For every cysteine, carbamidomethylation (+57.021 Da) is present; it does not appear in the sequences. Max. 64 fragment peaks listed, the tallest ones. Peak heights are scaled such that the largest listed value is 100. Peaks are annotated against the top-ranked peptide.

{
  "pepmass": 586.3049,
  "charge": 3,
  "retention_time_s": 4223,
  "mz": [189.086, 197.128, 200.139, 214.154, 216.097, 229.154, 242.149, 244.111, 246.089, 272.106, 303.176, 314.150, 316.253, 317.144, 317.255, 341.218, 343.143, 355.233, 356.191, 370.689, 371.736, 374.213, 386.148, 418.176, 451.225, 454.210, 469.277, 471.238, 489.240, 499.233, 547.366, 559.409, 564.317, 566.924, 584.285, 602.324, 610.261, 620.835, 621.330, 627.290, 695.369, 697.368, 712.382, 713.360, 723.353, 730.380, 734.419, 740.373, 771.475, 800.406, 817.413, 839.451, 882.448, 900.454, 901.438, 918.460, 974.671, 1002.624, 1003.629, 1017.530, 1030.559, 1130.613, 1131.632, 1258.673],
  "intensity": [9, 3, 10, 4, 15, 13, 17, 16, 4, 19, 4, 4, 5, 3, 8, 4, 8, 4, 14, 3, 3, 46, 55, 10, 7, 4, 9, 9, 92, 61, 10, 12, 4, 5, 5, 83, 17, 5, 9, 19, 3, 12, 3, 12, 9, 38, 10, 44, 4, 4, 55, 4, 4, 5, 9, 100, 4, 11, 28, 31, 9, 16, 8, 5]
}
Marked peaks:
mz,ion
303.18,y2
374.21,y3
489.24,y4
602.32,y5
730.38,y6
817.41,y7
918.46,y8
1017.53,y9
1130.61,y10
1258.67,y11
272.11,b2
386.15,b3
499.23,b4
627.29,b5
740.37,b6
713.36,y6-NH3
900.45,y8-H2O
901.44,y8-NH3
451.23,y8-NH3++
620.84,y11-H2O++
621.33,y11-NH3++
800.41,y14-NH3++
610.26,b5-NH3
723.35,b6-NH3
244.11,a2
471.24,a4
712.38,a6
189.09,int TS
214.15,int IQ-CO
216.10,int SQ
242.15,int IQ
246.09,int MN
317.14,int TSQ
341.22,int QLV
355.23,int IQL
356.19,int NIQ
469.28,int NIQL
Best hit: (carb)-PMNIQLVTSQIDAQR - 99%
Elemental formula: C73H125N23O25S | Precursor mass error: -0.5 ppm | Cleavages seen: 12 of 14 | Stretches of unproven order: P1-M2, Q14-R15

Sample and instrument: Sample organism: Homo sapiens. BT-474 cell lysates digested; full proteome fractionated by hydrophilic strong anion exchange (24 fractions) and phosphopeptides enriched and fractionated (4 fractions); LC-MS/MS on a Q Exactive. Sample details: strain: BT-474; material: cultured breast cancer cells; extract: full proteome, hydrophilic strong anion exchange fractionation; fraction: 4. Proteins were proteolysed with trypsin. Fragmented by HCD.